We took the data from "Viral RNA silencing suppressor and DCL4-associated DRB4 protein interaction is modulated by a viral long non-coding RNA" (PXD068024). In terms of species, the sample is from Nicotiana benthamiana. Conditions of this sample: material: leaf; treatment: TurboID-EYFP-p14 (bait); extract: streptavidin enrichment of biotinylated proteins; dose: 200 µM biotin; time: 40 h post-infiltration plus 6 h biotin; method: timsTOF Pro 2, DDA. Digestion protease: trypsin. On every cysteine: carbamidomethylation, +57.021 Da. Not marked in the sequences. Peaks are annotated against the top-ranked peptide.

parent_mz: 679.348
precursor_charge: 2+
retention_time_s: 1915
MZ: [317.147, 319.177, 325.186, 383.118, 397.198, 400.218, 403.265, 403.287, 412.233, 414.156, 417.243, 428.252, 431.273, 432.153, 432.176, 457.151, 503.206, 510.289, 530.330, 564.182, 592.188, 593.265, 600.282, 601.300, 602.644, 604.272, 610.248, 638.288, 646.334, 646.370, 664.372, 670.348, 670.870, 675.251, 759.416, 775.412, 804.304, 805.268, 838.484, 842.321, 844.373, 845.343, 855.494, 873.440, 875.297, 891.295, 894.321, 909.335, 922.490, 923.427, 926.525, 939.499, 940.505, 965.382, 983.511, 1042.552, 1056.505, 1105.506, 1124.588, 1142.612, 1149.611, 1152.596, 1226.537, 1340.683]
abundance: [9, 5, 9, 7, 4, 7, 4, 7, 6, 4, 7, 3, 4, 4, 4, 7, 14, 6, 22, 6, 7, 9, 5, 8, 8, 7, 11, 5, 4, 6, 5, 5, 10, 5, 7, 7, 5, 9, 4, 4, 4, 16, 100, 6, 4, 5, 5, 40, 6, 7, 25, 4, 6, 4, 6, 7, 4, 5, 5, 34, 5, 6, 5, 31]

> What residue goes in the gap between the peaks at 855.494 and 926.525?
That is a gap of 71.031, so it matches alanine (A) (residue mass 71.037).

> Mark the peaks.
* 855.494 = y7
* 1142.612 = y10
* 926.525 = y8
* 530.330 = y4
* 503.206 = b5
* 317.147 = b3
* 417.243 = y3
* 400.218 = y3-NH3
* 670.348 = precursor-H2O++
* 1124.588 = y10-H2O
* 414.156 = b4-H2O
* 432.176 = b4
* 428.252 = y7++

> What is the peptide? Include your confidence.
SQTDAPLDILER, 99%

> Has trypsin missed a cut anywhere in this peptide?
None were missed.